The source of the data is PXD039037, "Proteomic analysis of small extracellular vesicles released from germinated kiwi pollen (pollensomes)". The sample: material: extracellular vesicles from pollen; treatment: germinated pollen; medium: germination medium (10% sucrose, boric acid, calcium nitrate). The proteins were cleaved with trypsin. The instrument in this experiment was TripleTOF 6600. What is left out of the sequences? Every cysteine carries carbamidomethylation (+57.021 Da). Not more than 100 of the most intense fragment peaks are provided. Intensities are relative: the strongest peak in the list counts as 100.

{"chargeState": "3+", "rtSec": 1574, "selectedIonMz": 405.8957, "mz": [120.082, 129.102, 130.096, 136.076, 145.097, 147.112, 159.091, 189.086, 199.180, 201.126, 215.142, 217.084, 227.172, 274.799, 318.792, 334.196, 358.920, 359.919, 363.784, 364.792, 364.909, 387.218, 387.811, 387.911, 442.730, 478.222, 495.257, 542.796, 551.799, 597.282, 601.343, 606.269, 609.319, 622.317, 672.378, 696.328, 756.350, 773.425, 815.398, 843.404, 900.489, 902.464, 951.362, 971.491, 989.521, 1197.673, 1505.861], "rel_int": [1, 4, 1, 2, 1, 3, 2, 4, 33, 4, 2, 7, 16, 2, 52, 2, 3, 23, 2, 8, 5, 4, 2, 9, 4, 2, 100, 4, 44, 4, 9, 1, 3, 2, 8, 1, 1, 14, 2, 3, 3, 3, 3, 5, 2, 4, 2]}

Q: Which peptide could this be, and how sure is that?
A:
* ILSETAGHFLK 0.99

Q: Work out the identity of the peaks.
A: 120.082 -> F immonium, 129.102 -> y1-H2O, 147.112 -> y1, 199.180 -> a2, 227.172 -> b2, 387.218 -> y7²⁺, 442.730 -> y8-H2O²⁺, 495.257 -> y9²⁺, 542.796 -> y10-H2O²⁺, 551.799 -> y10²⁺, 601.343 -> y5, 672.378 -> y6, 773.425 -> y7, 902.464 -> y8, 971.491 -> y9-H2O, 989.521 -> y9

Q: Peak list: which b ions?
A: b2.

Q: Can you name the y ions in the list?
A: y1, y5, y6, y7, y8, y9 and y10.

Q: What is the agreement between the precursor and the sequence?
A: Theoretical m/z 405.8959; mass error -0.5 ppm.

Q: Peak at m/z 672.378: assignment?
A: m/z 672.378 is y6: the last 6 residues (AGHFLK), charge 1+.